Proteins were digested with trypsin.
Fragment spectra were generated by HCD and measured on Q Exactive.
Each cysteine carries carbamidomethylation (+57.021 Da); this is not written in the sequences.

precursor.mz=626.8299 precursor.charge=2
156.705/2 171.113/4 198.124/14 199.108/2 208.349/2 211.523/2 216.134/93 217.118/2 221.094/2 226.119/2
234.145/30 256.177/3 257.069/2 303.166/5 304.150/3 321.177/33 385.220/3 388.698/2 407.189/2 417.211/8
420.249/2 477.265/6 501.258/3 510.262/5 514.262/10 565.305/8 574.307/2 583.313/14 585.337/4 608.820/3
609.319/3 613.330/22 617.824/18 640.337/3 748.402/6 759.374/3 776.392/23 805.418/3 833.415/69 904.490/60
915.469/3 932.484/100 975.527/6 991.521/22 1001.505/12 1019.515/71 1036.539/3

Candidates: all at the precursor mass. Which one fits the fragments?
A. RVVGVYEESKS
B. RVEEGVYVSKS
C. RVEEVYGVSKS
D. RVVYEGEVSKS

C; RVEEVYGVSKS. How many b and y ions match? 7 for A, 13 for B, 17 for C and 10 for D.

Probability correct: 0.99
What each peak is: 216.134 y2-H2O, 217.118 y2-NH3, 221.094 int YG, 234.145 y2, 256.177 b2, 303.166 y3-H2O, 304.150 y3-NH3, 321.177 y3, 385.220 b3, 388.698 b6²⁺, 417.211 b7²⁺, 420.249 y4, 477.265 y5, 501.258 b9-H2O²⁺, 510.262 b9²⁺, 514.262 b4, 565.305 b10-H2O²⁺, 574.307 b10²⁺, 585.337 a5, 613.330 b5, 617.824 prec-H2O²⁺, 640.337 y6, 748.402 a6, 759.374 b6-NH3, 776.392 b6, 805.418 a7, 833.415 b7, 904.490 a8, 932.484 b8, 991.521 a9, 1001.505 b9-H2O, 1019.515 b9